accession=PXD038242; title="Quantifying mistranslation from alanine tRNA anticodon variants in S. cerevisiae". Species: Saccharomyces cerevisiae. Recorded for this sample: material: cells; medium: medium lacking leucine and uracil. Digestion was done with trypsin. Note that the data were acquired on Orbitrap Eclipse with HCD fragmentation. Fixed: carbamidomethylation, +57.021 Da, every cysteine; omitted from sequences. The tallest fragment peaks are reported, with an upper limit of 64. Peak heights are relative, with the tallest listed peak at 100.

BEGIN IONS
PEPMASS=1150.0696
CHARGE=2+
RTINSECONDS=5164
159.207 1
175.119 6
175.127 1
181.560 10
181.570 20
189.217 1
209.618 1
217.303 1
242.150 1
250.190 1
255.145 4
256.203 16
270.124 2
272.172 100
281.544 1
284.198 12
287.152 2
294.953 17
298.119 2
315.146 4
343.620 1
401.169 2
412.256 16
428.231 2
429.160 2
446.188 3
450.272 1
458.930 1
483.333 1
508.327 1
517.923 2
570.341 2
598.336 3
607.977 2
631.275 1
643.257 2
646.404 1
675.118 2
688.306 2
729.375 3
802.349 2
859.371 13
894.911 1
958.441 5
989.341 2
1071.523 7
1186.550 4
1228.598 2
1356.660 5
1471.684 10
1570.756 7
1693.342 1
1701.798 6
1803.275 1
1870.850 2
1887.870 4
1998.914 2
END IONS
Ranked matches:
#1 K[+42.0106]LQWMVDK[+42.0106]DLVGNWDDPR: 90%
Modifications: acetylation on K1 and acetylation on K8 | Formula: C103H155N27O31S | Precursor error: +6.2 ppm | Source protein: Glutamate--tRNA ligase, cytoplasmic (GUS1, P46655) | Position in protein: 442-459 | Taxon: Saccharomyces cerevisiae | Precursor neutral mass: 2298.125 Da
Assignments: 175.119 is y1 | 242.150 is internal LQ | 255.145 is y2-NH3 | 256.203 is a2 | 272.172 is y2 | 284.198 is b2 | 287.152 is internal QW-CO | 315.146 is internal QW | 401.169 is internal DK[+42.0106]D | 412.256 is b3 | 428.231 is internal LQW | 446.188 is internal QWM | 570.341 is a4 | 598.336 is b4 | 688.306 is y5 | 729.375 is b5 | 802.349 is y6 | 859.371 is y7 | 958.441 is y8 | 1071.523 is y9 | 1186.550 is y10 | 1228.598 is b9 | 1356.660 is y11 | 1471.684 is y12 | 1570.756 is y13 | 1701.798 is y14 | 1870.850 is y15-NH3 | 1887.870 is y15 | 1998.914 is y16-NH3